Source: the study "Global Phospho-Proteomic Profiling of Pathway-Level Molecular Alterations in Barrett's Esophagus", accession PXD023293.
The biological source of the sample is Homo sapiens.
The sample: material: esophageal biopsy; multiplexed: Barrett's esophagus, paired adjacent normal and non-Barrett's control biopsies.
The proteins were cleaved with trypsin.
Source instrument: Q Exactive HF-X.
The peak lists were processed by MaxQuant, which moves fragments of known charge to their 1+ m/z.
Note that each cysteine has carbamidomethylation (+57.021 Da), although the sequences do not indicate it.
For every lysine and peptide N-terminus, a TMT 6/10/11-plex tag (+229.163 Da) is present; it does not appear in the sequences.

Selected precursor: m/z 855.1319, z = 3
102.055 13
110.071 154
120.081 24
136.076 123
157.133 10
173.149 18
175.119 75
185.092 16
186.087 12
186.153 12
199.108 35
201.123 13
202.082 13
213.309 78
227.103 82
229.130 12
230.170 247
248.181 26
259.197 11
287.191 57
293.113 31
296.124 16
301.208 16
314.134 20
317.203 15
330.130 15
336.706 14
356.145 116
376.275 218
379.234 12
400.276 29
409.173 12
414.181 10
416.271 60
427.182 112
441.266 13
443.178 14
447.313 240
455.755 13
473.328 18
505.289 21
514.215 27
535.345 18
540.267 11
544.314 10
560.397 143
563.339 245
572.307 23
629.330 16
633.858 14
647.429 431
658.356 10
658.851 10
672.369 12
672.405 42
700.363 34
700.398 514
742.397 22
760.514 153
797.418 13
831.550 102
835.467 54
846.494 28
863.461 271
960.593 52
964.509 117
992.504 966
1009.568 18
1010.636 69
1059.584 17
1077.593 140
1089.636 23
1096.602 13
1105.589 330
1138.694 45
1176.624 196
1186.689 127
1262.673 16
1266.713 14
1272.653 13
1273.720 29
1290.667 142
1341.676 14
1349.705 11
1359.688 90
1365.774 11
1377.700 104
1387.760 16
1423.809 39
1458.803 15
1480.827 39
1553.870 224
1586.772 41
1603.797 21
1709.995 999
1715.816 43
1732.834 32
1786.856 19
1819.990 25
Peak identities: 376.28: y1 +K, 447.31: y2 +A, 560.40: y3 +L, 647.43: y4 +S, 760.51: y5 +I, 831.55: y6 +A, 960.59: y7 +E, 1089.64: y8 +E, 1186.69: y9 +P, 1273.72: y10 +S, 1387.76: y11 +N, 1458.80: y12 +A, 317.20: b1 +S, 416.27: b2 +V, 563.34: b3 +F, 700.40: b4 +H, 863.46: b5 +Y, 992.50: b6 +E, 1105.59: b7 +I, 1176.62: b8 +A, 1290.67: b9 +N, 1377.70: b10 +S, 1603.80: b12 +PE, 1732.83: b13 +E, 1553.87: y13-H2O, 1272.65: b9-H2O, 1359.69: b10-H2O, 1586.77: b12-NH3, 1715.82: b13-NH3, 1786.86: b14-NH3, 535.35: a3, 672.41: a4, 835.47: a5, 964.51: a6, 1077.59: a7, 1262.67: a9, 1349.71: a10, 185.09: internal-SP, 186.09: internal-AN, 199.11: internal-PE-CO, 201.12: internal-IS, 202.08: internal-NS, 227.10: internal-PE, 293.11: internal-YE, 296.12: internal-SPE-H2O, 314.13: internal-SPE, 330.13: internal-EEA, 356.15: internal-PEE, 427.18: internal-PEEA, 443.18: internal-SPEE, 540.27: internal-PEEAI, 102.06: imm(E), 110.07: imm(H), 120.08: imm(F), 136.08: imm(Y), 230.17: intact tag
Ranked matches: {"SVFHYEIANSPEEAISLAK": "99%"}
Molecular formula: C111[13C]8H185N25[15N]2O35; Mass error: +0.1 ppm; Cleavages seen: 18 of 18; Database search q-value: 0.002; From protein: 14-3-3 protein sigma (SFN, P31947); Residues: 177-195; Taxon: Homo sapiens; Observed mass: 2562.374 Da; Termini: one end was not made by the enzyme; Residues the ladder does not order: none